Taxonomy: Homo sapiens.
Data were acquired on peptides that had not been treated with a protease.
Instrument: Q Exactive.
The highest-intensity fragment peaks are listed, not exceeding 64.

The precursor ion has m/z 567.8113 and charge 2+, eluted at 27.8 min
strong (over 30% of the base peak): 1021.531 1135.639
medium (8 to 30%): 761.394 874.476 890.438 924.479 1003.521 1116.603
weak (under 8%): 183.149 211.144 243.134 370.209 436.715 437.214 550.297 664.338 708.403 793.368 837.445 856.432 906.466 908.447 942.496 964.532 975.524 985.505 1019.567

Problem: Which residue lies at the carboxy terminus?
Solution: Residue: leucine or isoleucine (L/I).

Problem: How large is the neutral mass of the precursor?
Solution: Take the m/z, subtract 1.00728, multiply what remains by 2, and you get 1133.608 Da.

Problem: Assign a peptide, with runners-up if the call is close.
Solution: LPSERYKEL - very strong

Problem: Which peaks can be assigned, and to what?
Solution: 183.15 [a2] | 211.14 [b2] | 243.13 [y2-H2O] | 708.40 [y5] | 761.39 [int PSERYK] | 837.45 [y6] | 874.48 [b7] | 906.47 [y7-H2O] | 924.48 [y7] | 975.52 [a8] | 985.51 [b8-H2O] | 1003.52 [b8] | 1021.53 [y8]

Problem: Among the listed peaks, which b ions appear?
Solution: b2, b7 and b8.

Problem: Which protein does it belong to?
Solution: RAS protein activator like-3 (RASAL3, Q86YV0), residues 427 to 435.

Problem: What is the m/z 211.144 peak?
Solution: Peak m/z 211.144 -> b2: the first 2 residues (LP), charge 1+.